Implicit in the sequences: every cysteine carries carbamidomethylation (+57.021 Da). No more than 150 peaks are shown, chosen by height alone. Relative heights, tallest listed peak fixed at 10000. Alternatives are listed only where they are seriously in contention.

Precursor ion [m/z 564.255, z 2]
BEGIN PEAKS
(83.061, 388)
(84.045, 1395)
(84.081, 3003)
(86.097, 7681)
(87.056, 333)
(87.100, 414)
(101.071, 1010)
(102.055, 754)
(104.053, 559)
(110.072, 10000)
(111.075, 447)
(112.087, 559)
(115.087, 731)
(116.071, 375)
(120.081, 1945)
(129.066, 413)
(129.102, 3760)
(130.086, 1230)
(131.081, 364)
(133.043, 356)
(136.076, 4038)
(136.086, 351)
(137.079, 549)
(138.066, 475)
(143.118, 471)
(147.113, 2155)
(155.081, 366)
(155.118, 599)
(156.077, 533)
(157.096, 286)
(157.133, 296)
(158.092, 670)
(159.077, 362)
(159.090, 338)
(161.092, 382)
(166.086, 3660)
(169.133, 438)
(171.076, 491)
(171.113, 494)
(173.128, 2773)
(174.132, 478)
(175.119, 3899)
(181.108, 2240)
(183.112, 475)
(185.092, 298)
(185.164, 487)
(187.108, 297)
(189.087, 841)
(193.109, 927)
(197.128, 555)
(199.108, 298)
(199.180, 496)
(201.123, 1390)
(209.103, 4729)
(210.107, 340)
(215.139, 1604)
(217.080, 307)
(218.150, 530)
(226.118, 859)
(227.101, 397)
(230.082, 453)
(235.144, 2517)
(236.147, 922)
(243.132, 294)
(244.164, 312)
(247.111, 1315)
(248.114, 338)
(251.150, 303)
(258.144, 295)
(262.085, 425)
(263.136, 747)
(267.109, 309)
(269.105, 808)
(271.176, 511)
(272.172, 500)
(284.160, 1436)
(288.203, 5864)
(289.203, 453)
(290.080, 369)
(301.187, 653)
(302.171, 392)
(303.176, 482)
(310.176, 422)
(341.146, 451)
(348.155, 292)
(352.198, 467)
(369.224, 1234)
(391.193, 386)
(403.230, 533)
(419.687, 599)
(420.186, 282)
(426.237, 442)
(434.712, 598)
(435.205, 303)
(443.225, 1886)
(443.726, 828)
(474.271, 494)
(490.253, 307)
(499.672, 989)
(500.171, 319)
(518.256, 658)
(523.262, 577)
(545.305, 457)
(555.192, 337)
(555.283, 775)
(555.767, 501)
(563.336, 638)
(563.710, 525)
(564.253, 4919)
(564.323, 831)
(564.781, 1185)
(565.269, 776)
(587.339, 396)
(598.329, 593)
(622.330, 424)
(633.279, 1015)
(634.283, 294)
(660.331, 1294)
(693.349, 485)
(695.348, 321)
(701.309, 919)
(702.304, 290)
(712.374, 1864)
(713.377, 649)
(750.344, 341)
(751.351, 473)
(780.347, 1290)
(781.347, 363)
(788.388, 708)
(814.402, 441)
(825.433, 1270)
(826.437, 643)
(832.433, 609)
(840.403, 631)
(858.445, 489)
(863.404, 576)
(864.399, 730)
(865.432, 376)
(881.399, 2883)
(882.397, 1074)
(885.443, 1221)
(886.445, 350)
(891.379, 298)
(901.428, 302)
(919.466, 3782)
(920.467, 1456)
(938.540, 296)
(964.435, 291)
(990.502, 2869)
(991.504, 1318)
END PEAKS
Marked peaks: 175.119: y1 +R; 288.203: y2 +I; 403.230: y3 +D; 518.256: y4 +D; 633.279: y5 +D; 780.347: y6 +F; 881.399: y7 +T; 247.111: b2 +VM[Oxidation]; 348.155: b3 +T; 158.092: y1-NH3; 271.176: y2-NH3; 964.435: y8-CH4SO; 183.112: b2-CH4SO; 284.160: b3-CH4SO; 564.253: precursor²⁺; 86.097: imm. L/I; 104.053: imm. M; 112.087: imm. R-NH3; 120.081: imm. F; 87.100: imm. L/I M+1; 248.114: b2 M+1; 289.203: y2 M+1; 634.283: y5 M+1; 781.347: y6 M+1; 882.397: y7 M+1
Peptide: VM[Oxidation]TFDDDIR
Reliability: 0.99
Alternatives: -
Modifications: oxidation on M2
Calculated monoisotopic mass: 1126.4965 Da
Share of listed intensity explained: 26%
Bond coverage: 7 of 8
Source protein: Armadillo repeat-containing protein 6 (Armc6, Q8BNU0)
Position in protein: 223-231
Precursor neutral mass: 1126.495 Da
Order not fixed by the main ion series: V1-M2

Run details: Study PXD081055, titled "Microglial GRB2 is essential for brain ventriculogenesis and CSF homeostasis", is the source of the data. Sample: Mus musculus. The study asks how loss of the adaptor protein GRB2 in microglia affects brain development and cerebrospinal fluid homeostasis. Whole brains from control (Grb2 fl/fl) mice and hydrocephalic mice with microglia-specific Grb2 deletion (Cx3cr1-Cre Grb2 fl/fl) were compared by label-free proteomics. Sample conditions: material: whole brain; genotype: wild type (Grb2 fl/fl control). The proteins underwent trypsin digestion. Fragmentation by HCD; spectra measured on Q Exactive Plus.